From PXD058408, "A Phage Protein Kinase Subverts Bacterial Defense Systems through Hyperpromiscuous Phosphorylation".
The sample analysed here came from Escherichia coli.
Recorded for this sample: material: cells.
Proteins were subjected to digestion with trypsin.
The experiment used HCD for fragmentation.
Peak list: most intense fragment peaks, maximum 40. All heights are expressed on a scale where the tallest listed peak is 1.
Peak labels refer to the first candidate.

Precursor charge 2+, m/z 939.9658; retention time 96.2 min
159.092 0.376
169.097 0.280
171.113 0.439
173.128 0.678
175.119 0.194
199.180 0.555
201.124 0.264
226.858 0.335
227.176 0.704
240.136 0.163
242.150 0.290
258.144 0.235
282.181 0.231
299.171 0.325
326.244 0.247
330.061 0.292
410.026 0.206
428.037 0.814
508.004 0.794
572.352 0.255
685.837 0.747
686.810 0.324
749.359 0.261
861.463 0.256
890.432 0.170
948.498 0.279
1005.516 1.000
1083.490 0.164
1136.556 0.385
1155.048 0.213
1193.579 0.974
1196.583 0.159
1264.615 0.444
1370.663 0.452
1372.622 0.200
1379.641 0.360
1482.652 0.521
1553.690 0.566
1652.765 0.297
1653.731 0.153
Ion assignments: {"175.119": "y1 +R", "572.352": "y6", "861.463": "y9 +SAM", "948.498": "y10 +S", "1005.516": "y11 +G", "1136.556": "y12 +M", "1193.579": "y13 +G", "1264.615": "y14 +A", "1379.641": "y15 +D", "1482.652": "y16 +C", "1553.690": "y17 +A", "1652.765": "y18 +V", "227.176": "b2 +II", "326.244": "b3 +V", "199.180": "a2", "171.113": "int. VA"}
Suggested sequence: IIVACDAGMGSSAMGAGVLR 99%
Calculated mass: 1877.9162 Da | Mass error: +0.5 ppm | Share of listed intensity explained: 48% | Cleavages seen: 12 of 19 | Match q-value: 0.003 | Taxon: Escherichia coli